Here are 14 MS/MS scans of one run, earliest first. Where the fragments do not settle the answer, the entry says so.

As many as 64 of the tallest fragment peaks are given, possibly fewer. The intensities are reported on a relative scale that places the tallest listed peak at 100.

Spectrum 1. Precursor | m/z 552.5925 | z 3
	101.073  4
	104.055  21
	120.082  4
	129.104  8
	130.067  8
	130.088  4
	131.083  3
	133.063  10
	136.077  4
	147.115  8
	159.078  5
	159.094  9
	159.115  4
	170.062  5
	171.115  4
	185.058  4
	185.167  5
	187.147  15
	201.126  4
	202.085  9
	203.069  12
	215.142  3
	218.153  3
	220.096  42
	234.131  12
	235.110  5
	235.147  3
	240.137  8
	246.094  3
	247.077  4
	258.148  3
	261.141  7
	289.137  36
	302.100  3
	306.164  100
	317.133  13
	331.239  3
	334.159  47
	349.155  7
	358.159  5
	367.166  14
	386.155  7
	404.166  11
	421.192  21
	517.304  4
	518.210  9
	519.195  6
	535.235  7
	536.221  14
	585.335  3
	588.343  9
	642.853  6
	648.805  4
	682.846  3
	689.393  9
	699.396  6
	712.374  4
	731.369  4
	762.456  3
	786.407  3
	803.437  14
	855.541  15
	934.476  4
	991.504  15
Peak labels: no assignments
Top candidate: none found

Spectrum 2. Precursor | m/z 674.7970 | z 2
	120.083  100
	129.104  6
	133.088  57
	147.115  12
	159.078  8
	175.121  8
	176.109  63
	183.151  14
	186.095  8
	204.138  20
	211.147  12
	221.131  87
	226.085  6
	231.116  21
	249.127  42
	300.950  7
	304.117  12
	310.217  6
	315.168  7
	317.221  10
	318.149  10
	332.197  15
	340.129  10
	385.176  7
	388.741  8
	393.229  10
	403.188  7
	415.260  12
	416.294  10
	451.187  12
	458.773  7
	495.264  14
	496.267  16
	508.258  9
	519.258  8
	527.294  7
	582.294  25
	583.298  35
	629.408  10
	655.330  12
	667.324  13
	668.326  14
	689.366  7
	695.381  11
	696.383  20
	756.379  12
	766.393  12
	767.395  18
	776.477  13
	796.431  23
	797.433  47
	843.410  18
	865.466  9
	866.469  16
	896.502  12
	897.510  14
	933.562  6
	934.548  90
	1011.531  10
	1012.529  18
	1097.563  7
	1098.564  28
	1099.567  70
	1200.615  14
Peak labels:
y1 175.121
y3 393.229
y4 508.258
y5 655.330
y6 756.379
y7 843.410
b2-H2O 226.085
b3-H2O 340.129
immonium F 120.083
Top candidate: ENNM(+15.99)STFDAFR as its M+1 isotope [90%]

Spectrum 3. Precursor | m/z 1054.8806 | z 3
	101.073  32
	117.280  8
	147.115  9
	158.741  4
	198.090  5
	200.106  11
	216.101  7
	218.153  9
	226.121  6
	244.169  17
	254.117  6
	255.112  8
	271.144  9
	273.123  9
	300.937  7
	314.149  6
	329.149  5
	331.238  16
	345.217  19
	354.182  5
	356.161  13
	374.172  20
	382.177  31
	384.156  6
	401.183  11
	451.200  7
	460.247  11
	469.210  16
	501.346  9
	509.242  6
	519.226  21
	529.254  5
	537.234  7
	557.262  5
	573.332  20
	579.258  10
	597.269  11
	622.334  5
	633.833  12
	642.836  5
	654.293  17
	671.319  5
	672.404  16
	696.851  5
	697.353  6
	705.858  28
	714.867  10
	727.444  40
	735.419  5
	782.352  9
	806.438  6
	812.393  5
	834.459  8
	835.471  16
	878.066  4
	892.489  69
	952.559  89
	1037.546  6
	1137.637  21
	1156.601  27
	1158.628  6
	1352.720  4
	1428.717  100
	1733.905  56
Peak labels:
y1 147.115
y2 218.153
y3 331.238
y5 501.346
y7 727.444
y9 952.559
y11 1137.637
y13 1352.720
b3 314.149
a1 101.073
int. SQG-H2O 255.112
int. SQG 273.123
int. QPQ 354.182
int. QSQG 401.183
int. PQPEG 509.242
Top candidate: QGQQAIINGDSTGRQGAQSQGQPQPEGILAK [90%]
Species: Leuconostoc gasicomitatum

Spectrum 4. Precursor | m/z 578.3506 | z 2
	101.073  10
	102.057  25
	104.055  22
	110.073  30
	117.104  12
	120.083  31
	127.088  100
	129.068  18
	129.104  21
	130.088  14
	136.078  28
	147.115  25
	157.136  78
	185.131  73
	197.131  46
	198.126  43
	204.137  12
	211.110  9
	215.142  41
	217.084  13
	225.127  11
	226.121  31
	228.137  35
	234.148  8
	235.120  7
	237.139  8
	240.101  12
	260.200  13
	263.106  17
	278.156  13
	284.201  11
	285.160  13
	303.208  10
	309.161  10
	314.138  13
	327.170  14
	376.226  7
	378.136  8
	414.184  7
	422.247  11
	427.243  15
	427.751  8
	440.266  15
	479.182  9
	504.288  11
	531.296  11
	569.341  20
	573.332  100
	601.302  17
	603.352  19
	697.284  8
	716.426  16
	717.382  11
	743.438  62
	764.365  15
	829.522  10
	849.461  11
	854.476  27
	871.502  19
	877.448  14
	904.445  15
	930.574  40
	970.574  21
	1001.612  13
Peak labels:
y1 147.115
y2 260.200
y5 573.332
y7 743.438
y8 871.502
y9 970.574
b2 185.131
b3 284.201
y1-H2O 129.104
y1-NH3 130.088
y8-NH3 854.476
a2 157.136
p-NH3²⁺ 569.341
int. VQG 285.160
int. PSE 314.138
immonium Q 101.073
immonium E 102.057
Top candidate: AIVQGIPSELK as its M+1 isotope [99%]

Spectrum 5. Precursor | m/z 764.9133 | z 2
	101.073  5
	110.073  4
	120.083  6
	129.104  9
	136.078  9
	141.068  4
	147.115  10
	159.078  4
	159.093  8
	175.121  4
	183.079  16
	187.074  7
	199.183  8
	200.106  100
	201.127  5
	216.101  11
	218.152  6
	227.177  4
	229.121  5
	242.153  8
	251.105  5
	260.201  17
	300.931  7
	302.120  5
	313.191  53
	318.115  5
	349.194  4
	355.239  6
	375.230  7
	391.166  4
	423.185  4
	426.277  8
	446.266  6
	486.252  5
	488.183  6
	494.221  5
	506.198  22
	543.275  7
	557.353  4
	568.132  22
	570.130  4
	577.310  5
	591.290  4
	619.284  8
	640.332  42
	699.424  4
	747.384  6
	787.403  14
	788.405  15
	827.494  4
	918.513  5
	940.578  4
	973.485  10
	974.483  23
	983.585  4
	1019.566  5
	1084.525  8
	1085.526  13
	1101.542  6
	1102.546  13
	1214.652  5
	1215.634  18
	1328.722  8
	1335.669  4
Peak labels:
y1 147.115
y2 218.152
y3 349.194
y4 486.252
y5 543.275
y6 640.332
y7 787.403
y8 973.485
y9 1101.542
b2 200.106
b3 313.191
b4 426.277
y1-H2O 129.104
y2-NH3 201.127
y9-NH3 1084.525
b2-NH3 183.079
int. II-CO 199.183
int. II 227.177
int. QI 242.153
int. QII 355.239
int. PGHM 423.185
int. PGHMA 494.221
immonium Q 101.073
immonium H 110.073
immonium F 120.083
immonium W 159.093
y7 isotope 788.405
y8 isotope 974.483
y9-NH3 isotope 1085.526
y9 isotope 1102.546
Top candidate: AQIIQWFPGHMAK as its M+2 isotope [95%]; or AQIIQ(+0.98)WFPGHMAK as its M+1 isotope [5%]

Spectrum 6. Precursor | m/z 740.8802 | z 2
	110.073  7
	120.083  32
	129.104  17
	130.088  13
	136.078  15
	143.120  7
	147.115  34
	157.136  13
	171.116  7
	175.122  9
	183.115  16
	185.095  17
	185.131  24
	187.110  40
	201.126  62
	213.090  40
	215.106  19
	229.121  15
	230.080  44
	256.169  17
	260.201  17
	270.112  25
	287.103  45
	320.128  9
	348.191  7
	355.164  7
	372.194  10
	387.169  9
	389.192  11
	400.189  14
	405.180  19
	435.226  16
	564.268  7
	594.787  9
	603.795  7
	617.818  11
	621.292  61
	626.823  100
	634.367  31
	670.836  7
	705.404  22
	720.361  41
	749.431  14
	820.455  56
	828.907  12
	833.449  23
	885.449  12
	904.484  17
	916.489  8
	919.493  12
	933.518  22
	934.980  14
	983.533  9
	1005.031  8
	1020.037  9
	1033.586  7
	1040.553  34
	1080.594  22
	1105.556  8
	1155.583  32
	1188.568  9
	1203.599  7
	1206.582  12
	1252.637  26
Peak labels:
y1 147.115
y2 260.201
y6 749.431
y8 983.533
y9 1040.553
y10 1155.583
y11 1252.637
y11²⁺ 626.823
b2 229.121
y1-H2O 129.104
y1-NH3 130.088
y11-H2O²⁺ 617.818
a2 201.126
int. PDG 270.112
immonium F 120.083
immonium Y 136.078
Top candidate: EVPDGYAN(+0.98)NFLIK [50%]; or EVPDGYANN(+0.98)FLIK [45%]

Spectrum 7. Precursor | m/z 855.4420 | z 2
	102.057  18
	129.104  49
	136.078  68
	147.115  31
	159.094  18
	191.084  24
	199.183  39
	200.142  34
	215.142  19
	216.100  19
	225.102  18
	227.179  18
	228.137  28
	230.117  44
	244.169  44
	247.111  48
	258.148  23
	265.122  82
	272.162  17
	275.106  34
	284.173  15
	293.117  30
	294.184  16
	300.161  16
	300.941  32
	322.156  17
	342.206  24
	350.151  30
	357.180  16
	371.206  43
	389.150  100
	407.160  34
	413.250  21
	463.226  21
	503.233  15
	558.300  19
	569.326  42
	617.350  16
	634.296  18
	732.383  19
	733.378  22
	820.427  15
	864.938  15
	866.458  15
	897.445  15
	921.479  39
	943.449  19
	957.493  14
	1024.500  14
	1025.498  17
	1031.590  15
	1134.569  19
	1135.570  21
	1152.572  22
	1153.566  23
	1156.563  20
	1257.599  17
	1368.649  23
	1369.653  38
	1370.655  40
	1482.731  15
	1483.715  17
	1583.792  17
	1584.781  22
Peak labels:
y2 230.117
y7 820.427
y9 1134.569
y11 1368.649
y12 1483.715
b2 227.179
b3 342.206
b4 413.250
b9 1152.572
b5-H2O 558.300
b9-NH3 1135.570
b12-NH3²⁺ 732.383
a2 199.183
immonium E 102.057
immonium Y 136.078
immonium W 159.094
b9 isotope 1153.566
Top candidate: IIDAYWQYVEAKPN [65%]

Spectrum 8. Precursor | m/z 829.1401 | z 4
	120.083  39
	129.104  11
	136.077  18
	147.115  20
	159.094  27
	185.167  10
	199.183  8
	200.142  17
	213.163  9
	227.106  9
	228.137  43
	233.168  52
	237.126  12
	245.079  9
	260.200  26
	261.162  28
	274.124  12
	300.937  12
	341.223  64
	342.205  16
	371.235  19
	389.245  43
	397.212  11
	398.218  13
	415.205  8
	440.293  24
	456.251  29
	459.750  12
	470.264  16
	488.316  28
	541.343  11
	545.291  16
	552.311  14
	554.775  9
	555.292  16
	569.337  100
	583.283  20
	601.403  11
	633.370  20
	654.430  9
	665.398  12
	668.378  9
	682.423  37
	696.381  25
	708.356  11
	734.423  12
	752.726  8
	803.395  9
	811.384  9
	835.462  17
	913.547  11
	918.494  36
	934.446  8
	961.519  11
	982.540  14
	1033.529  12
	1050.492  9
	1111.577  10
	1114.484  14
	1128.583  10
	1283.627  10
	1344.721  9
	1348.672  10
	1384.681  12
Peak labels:
y1 147.115
y3 398.218
y4 545.291
y5 708.356
y7 918.494
y7²⁺ 459.750
y8 1033.529
y11 1348.672
b2 261.162
b11 1114.484
y1-H2O 129.104
y9-H2O 1128.583
a2 233.168
immonium F 120.083
immonium Y 136.077
Top candidate: FIAGNHDMGNGVTYDELESDIDPLYFHNK as its M+2 isotope [80%]; or FIAGNHDMGN(+0.98)GVTYDELESDIDPLYFHNK as its M+1 isotope [10%]

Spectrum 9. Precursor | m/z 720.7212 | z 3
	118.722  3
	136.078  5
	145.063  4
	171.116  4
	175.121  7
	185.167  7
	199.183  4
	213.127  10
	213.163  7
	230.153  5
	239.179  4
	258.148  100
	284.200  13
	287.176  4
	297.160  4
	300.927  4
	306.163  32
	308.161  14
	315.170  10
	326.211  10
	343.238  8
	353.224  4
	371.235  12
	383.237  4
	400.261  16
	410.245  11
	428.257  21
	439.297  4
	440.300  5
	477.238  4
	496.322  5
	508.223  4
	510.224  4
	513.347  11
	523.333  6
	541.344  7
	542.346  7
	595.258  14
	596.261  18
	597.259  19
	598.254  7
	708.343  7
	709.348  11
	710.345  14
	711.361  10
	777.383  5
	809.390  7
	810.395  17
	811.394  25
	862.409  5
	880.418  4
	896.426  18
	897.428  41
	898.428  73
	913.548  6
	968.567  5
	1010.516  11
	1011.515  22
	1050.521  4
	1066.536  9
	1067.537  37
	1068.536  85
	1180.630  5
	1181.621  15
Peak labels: no assignments
Top candidate: unidentified

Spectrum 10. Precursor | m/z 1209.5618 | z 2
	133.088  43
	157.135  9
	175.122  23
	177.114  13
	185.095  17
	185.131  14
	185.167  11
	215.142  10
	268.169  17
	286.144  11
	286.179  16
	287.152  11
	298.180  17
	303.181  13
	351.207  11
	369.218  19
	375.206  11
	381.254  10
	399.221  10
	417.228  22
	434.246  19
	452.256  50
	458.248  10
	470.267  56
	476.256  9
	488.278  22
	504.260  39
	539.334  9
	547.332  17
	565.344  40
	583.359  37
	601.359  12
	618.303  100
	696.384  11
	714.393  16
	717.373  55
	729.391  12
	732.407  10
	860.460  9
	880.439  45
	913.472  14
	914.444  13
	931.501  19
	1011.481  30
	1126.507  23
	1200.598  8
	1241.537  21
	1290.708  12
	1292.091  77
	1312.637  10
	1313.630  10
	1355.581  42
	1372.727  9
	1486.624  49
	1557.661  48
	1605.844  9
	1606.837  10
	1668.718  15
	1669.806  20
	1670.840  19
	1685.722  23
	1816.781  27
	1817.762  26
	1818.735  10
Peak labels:
y1 175.122
y2 303.181
y3 417.228
y4 504.260
y5 618.303
y6 717.373
y7 880.439
y8 1011.481
y9 1126.507
y10 1241.537
y11 1355.581
y12 1486.624
y13 1557.661
y14 1685.722
b2 185.131
b3 286.179
b5 488.278
b6 601.359
b7 732.407
b8 860.460
b9 931.501
b3-H2O 268.169
b4-H2O 369.218
b5-H2O 470.267
b7-H2O 714.393
a2 157.135
int. LT 215.142
Top candidate: ALTTTIMQAMNDDMYVNSNQR as its M+1 isotope [99%]
Species: Leuconostoc gelidum

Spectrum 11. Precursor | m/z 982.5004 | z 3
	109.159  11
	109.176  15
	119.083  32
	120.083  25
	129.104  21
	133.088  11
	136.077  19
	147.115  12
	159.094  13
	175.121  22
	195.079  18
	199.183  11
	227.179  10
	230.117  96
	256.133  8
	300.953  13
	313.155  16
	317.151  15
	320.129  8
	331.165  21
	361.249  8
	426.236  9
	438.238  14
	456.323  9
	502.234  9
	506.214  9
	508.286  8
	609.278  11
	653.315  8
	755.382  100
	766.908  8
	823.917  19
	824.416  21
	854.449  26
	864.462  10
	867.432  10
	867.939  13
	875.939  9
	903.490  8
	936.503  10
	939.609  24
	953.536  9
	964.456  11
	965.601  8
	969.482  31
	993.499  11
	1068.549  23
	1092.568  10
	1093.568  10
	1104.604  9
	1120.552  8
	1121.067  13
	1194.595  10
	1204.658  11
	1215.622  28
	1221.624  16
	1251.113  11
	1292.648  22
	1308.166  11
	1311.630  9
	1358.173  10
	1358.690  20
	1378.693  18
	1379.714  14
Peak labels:
y1 147.115
y4 438.238
y7 755.382
y8 854.449
y9 969.482
y10 1068.549
y11 1215.622
y12 1378.693
y15²⁺ 867.939
y19²⁺ 1120.552
y21²⁺ 1251.113
y23²⁺ 1358.173
b2 230.117
b3 331.165
y1-H2O 129.104
b3-H2O 313.155
b4-H2O 426.236
b8-H2O 964.456
int. PGYGYA 609.278
immonium F 120.083
immonium Y 136.077
Top candidate: TQTLNFYNVEDKLYFVDVPGYGYAK as its M+1 isotope [90%]; or TQTLNFYN(+0.98)VEDKLYFVDVPGYGYAK [10%]

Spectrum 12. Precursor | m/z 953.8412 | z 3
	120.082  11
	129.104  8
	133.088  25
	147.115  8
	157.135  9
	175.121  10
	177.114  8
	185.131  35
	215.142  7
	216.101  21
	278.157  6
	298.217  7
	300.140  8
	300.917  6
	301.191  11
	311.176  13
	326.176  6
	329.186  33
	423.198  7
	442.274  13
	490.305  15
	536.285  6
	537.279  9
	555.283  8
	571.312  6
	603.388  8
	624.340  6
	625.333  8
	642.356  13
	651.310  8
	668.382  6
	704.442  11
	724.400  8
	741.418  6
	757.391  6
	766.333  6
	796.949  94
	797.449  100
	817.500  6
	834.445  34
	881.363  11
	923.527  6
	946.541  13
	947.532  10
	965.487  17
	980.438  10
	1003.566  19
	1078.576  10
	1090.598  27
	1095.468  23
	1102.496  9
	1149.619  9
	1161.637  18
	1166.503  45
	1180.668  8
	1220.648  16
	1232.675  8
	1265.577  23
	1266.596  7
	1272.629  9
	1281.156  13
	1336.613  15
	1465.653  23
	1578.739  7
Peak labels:
y1 175.121
y4 490.305
y5 603.388
y6 704.442
y8 946.541
y9 1003.566
y10 1090.598
y11 1161.637
y12 1232.675
y24²⁺ 1281.156
b2 185.131
b3 298.217
y24-NH3²⁺ 1272.629
a2 157.135
int. ASG 216.101
int. LPD 326.176
immonium F 120.082
Top candidate: IALPDLLGEHDFASFAASGNQTITTIR as its M+1 isotope [90%]

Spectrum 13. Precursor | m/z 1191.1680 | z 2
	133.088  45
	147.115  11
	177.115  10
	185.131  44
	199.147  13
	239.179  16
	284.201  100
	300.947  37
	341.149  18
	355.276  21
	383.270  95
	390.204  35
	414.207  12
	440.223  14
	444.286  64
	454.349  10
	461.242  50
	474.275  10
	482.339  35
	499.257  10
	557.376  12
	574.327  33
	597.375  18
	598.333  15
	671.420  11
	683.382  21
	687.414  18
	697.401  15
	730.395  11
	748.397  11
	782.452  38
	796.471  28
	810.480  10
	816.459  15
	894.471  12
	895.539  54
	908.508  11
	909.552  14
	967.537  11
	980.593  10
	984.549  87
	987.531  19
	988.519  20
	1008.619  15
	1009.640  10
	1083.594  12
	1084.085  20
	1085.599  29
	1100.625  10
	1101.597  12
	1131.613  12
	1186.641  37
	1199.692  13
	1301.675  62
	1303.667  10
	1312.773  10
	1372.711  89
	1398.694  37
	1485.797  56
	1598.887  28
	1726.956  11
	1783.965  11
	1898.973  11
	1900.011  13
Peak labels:
y1 147.115
y3 390.204
y4 461.242
y5 574.327
y6 687.414
y7 816.459
y9 984.549
y10 1085.599
y11 1186.641
y12 1301.675
y13 1372.711
y14 1485.797
y15 1598.887
y16 1726.956
y17 1783.965
b2 185.131
b3 284.201
b4 383.270
b5 482.339
b6 597.375
b8 782.452
b9 895.539
b10 1008.619
a4 355.276
int. VV 199.147
int. DGQL 414.207
Top candidate: ALVVVDGQLLADTTPAELLANEK as its M+1 isotope [99%]

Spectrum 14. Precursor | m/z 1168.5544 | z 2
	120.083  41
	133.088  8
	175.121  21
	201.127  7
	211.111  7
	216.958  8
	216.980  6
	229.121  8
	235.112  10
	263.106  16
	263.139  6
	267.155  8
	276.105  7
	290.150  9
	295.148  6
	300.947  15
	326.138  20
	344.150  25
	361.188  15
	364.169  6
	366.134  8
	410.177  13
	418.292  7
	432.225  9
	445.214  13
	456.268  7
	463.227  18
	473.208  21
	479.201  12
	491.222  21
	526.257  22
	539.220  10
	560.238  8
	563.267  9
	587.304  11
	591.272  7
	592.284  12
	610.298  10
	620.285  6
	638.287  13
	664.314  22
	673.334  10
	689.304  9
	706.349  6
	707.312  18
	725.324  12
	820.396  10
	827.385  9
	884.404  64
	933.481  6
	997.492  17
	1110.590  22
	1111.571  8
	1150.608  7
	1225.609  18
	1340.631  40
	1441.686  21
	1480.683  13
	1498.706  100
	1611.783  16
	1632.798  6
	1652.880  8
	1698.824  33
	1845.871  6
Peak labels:
y1 175.121
y2 290.150
y3 361.188
y4 432.225
y5 563.267
y6 664.314
y7 827.385
y8 884.404
y9 997.492
y11 1225.609
y12 1340.631
y13 1441.686
y14 1498.706
y15 1611.783
y16 1698.824
b2 229.121
b3 344.150
b4 491.222
b5 638.287
b6 725.324
y14-H2O 1480.683
b2-H2O 211.111
b3-H2O 326.138
b4-H2O 473.208
b5-H2O 620.285
b6-H2O 707.312
b7-H2O 820.396
a2 201.127
a4 463.227
a5 610.298
int. FS 235.112
int. DF 263.106
int. FF-CO 267.155
int. FF 295.148
int. DFF 410.177
immonium F 120.083
Top candidate: EVDFFSIGTN(+0.98)DLIGYTMAADR [99%]

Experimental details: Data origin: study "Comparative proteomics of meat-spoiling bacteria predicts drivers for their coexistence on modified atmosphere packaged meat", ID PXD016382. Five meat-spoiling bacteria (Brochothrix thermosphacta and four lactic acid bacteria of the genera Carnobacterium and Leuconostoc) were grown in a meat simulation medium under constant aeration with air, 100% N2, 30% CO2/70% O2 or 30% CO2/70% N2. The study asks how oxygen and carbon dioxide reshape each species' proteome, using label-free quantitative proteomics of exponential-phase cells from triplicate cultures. Conditions of this sample: material: bacterial cells; medium: meat simulation medium; time: exponential growth phase. Enzyme: trypsin. How were the spectra acquired? On Q Exactive HF-X, using HCD.